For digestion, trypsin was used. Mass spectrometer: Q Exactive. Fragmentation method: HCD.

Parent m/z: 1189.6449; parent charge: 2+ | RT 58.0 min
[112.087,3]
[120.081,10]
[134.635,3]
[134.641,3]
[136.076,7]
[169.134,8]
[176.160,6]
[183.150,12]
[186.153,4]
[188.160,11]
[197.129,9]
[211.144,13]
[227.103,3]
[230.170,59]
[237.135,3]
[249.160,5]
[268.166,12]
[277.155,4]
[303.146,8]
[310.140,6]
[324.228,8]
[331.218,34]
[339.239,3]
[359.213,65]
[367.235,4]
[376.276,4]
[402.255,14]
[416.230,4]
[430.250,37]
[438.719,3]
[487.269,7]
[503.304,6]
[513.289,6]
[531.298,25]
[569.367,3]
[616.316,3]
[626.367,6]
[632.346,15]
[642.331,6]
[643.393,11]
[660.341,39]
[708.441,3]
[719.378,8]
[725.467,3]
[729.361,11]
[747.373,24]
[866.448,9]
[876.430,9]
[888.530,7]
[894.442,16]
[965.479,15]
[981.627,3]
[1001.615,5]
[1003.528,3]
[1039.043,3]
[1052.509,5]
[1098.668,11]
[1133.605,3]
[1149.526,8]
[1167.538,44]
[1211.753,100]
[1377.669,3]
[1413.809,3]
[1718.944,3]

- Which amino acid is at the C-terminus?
  Leucine or isoleucine, symbol L/I.

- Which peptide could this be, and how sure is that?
  1. (+229.16)-EATESFASDPILYRPVAVAL, 99%

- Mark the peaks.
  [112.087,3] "Imm-R-NH3"
[120.081,10] "Imm-F"
[134.635,3] "unknown"
[134.641,3] "unknown"
[136.076,7] "Imm-Y"
[169.134,8] "PV-CO internal"
[176.160,6] "unknown"
[183.150,12] "PI-CO internal"
[186.153,4] "unknown"
[188.160,11] "unknown"
[197.129,9] "PV internal"
[211.144,13] "PI internal"
[227.103,3] "unknown"
[230.170,59] "cleaved tag"
[237.135,3] "unknown"
[249.160,5] "LY-CO internal"
[268.166,12] "PVA internal"
[277.155,4] "LY internal"
[303.146,8] "unknown"
[310.140,6] "unknown"
[324.228,8] "PIL internal"
[331.218,34] "a1"
[339.239,3] "unknown"
[359.213,65] "b1"
[367.235,4] "PVAV internal"
[376.276,4] "unknown"
[402.255,14] "a2"
[416.230,4] "unknown"
[430.250,37] "b2"
[438.719,3] "unknown"
[487.269,7] "unknown"
[503.304,6] "a3"
[513.289,6] "b3-H2O"
[531.298,25] "b3"
[569.367,3] "y6"
[616.316,3] "unknown"
[626.367,6] "unknown"
[632.346,15] "a4"
[642.331,6] "b4-H2O"
[643.393,11] "PILYR internal"
[660.341,39] "b4"
[708.441,3] "y7-NH3"
[719.378,8] "a5"
[725.467,3] "y7"
[729.361,11] "b5-H2O"
[747.373,24] "b5"
[866.448,9] "a6"
[876.430,9] "b6-H2O"
[888.530,7] "y8"
[894.442,16] "b6"
[965.479,15] "b7"
[981.627,3] "unknown"
[1001.615,5] "y9"
[1003.528,3] "b16^2"
[1039.043,3] "b17^2"
[1052.509,5] "b8"
[1098.668,11] "unknown"
[1133.605,3] "unknown"
[1149.526,8] "b9-H2O"
[1167.538,44] "b9"
[1211.753,100] "y11"
[1377.669,3] "b11"
[1413.809,3] "y13"
[1718.944,3] "y16"

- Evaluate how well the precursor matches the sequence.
  m/z (calc) = 1189.6439; error = +0.9 ppm.

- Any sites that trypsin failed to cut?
  There are none.

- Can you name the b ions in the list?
  b1, b2, b3, b4, b5, b6, b7, b8, b9, b11, b16 and b17.